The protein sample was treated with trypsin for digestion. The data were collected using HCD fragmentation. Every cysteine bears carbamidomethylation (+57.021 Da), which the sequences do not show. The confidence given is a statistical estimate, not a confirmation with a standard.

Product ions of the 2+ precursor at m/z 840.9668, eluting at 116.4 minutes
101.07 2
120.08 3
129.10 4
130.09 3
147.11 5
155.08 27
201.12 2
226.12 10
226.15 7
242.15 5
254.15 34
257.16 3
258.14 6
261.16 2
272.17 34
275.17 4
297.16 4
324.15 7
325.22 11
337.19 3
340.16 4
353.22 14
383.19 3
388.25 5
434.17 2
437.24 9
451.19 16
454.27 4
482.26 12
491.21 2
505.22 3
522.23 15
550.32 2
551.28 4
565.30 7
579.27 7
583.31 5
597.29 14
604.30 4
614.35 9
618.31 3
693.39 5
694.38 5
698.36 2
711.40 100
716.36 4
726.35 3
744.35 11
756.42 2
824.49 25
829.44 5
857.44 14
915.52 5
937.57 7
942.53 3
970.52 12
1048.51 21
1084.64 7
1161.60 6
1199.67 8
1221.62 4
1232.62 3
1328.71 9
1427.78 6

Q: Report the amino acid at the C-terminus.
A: Lysine (K).

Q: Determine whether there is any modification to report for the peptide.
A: No modifications to list.

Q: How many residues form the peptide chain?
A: It contains 15 residues.

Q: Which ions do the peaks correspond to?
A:
mz,ion
147.11,y1 +K
275.17,y2 +Q
388.25,y3 +I
614.35,y5 +PE
711.40,y6 +P
824.49,y7 +L
937.57,y8 +I
1084.64,y9 +F
1199.67,y10 +D
1328.71,y11 +E
1427.78,y12 +V
155.08,b2 +PG
254.15,b3 +V
353.22,b4 +V
482.26,b5 +E
597.29,b6 +D
744.35,b7 +F
857.44,b8 +I
970.52,b9 +L
129.10,y1-H2O
130.09,y1-NH3
257.16,y2-H2O
258.14,y2-NH3
693.39,y6-H2O
694.38,y6-NH3
579.27,b6-H2O
726.35,b7-H2O
226.15,a3
325.22,a4
454.27,a5
716.36,a7
829.44,a8
942.53,a9
242.15,internal IQ
261.16,internal FI
324.15,internal PPE
437.24,internal LPPE
491.21,internal VEDF
565.30,internal PPEIQ
101.07,immonium Q
120.08,immonium F

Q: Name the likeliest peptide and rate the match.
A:
1) PGVVEDFILPPEIQK - 99%

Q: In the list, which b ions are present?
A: b2, b3, b4, b5, b6, b7, b8 and b9.

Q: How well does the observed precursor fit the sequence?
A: Theoretical m/z = 840.9640, thus error = +3.3 ppm.

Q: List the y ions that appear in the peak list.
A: y1, y2, y3, y5, y6, y7, y8, y9, y10, y11 and y12.

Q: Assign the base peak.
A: The peak at m/z 711.40 is the ion y6, which here means the last 6 residues (PPEIQK), charge 1+.